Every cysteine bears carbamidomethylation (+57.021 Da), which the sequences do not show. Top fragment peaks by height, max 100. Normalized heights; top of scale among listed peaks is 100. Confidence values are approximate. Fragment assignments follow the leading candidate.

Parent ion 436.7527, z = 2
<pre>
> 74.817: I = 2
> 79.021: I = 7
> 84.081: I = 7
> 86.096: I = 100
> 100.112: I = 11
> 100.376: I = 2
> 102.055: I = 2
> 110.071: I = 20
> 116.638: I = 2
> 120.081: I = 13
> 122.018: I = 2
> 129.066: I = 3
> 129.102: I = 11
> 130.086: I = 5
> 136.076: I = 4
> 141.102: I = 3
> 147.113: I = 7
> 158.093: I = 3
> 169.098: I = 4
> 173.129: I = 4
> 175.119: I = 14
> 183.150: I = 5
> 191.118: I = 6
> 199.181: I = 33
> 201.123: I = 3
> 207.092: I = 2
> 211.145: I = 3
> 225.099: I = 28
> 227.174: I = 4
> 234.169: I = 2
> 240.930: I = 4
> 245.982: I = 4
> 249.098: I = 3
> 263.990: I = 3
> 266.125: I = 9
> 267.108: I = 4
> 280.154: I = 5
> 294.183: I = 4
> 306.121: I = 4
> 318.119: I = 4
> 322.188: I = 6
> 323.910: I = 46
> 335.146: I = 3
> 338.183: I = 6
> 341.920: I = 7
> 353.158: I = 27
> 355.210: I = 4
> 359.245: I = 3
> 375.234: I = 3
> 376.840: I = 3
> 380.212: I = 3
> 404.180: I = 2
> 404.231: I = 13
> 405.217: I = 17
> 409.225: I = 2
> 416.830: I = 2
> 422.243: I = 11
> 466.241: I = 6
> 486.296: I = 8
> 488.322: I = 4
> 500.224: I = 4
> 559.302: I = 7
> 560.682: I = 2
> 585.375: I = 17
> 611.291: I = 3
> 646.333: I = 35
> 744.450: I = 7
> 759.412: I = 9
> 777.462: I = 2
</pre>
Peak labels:
84.08 → imm K-NH3
86.10 → imm L/I
110.07 → imm H
120.08 → imm F
129.10 → y1-H2O
130.09 → y1-NH3
147.11 → y1
173.13 → internal-LS-CO
199.18 → a2
201.12 → internal-LS
225.10 → internal-SH
227.17 → b2
266.13 → internal-HQ
280.15 → y4++
294.18 → y2
335.15 → internal-SHQ-H2O
338.18 → internal-LSH
353.16 → internal-SHQ
380.21 → y6++
404.23 → y3-H2O
405.22 → y3-NH3
422.24 → y3
466.24 → internal-LSHQ
500.22 → internal-SHQF
559.30 → y4
646.33 → y5
759.41 → y6
Interpretation: LLSHQFK (prob. 95%)
PTMs: none; Formula: C41H65N11O10; Calculated mass: 871.4916 Da; Intensity explained: 63%; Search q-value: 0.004; Neutral mass: 871.491 Da

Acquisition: Species: Homo sapiens. Sample conditions: strain: HEK293T; material: cells; treatment: insulin; dose: 100 nM; time: 30 min; extract: anti-FLAG immunoprecipitation. Digested with trypsin. Spectra were acquired on Orbitrap Fusion Lumos. Fragment m/z values are singly charged equivalents where a charge could be assigned, and as recorded otherwise.